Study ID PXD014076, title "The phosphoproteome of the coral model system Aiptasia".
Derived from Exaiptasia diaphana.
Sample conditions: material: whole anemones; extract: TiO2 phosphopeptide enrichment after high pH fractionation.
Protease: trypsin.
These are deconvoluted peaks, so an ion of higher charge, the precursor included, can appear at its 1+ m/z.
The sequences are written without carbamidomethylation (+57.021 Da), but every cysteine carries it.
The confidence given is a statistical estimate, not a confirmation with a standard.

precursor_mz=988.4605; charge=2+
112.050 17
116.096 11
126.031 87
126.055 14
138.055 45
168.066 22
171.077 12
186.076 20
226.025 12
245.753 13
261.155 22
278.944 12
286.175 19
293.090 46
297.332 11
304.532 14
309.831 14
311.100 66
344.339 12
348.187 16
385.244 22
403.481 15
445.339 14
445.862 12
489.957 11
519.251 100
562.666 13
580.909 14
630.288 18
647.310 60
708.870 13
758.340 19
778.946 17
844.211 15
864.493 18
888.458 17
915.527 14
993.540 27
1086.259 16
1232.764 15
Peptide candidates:
1. SVVVM(ox)PDTM(ox)STVWYSNK [85%]
2. none of these [15%]
Elemental formula: C86H134N20O29S2
Theoretical neutral mass: 1974.9067 Da
Explained intensity: 8%
Backbone bonds with an ion: 4 of 16
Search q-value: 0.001
Precursor neutral mass: 1974.906 Da
Explained peaks: b4 = 385.244 | y2 = 261.155 | b3 = 286.175 | y3 = 348.187